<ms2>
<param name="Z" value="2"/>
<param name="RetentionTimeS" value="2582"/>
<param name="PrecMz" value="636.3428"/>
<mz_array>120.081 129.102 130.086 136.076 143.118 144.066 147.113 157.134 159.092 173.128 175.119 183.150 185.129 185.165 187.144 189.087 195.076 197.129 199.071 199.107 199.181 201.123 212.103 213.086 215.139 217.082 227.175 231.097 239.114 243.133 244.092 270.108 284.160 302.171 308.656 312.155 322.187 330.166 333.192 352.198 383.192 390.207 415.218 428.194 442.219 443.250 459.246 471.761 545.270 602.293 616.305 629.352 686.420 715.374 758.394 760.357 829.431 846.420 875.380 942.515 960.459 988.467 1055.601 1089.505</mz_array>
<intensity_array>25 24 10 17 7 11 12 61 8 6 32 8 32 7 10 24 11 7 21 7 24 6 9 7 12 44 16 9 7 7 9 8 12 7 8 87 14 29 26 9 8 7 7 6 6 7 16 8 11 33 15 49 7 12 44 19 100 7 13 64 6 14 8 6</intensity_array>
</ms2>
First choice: DTILAEGLHFR
Confidence: 0.99
Close rivals: none found
PTMs: none
Theoretical neutral mass: 1270.6670 Da
Share of listed intensity explained: 65%
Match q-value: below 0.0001
From protein: Prohibitin-2 (Phb2, O35129)
Precursor neutral mass: 1270.671 Da
Fragment annotation: 175.12 y(1); 322.19 y(2); 459.25 y(3); 629.35 y(5); 758.39 y(6); 829.43 y(7); 415.22 y(7)^2; 942.52 y(8); 471.76 y(8)^2; 1055.60 y(9); 217.08 b(2); 330.17 b(3); 443.25 b(4); 442.22 y(3)-NH3; 199.07 b(2)-H2O; 312.16 b(3)-H2O; 189.09 a(2); 302.17 a(3); 157.13 internal-LA-CO; 185.13 internal-LA; 187.14 internal-TI-CO; 197.13 internal-TI-H2O; 199.18 internal-IL-CO; 215.14 internal-TI; 227.18 internal-IL; 120.08 imm. F

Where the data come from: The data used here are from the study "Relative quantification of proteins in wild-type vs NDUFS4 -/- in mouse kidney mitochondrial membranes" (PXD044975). In terms of species, the sample is from Mus musculus. The sample: material: kidney mitochondrial membranes; genotype: wild type; health: healthy; time: age 4-5 weeks. The proteins had been digested by trypsin. Spectra were acquired by HCD fragmentation; the instrument was Q Exactive HF.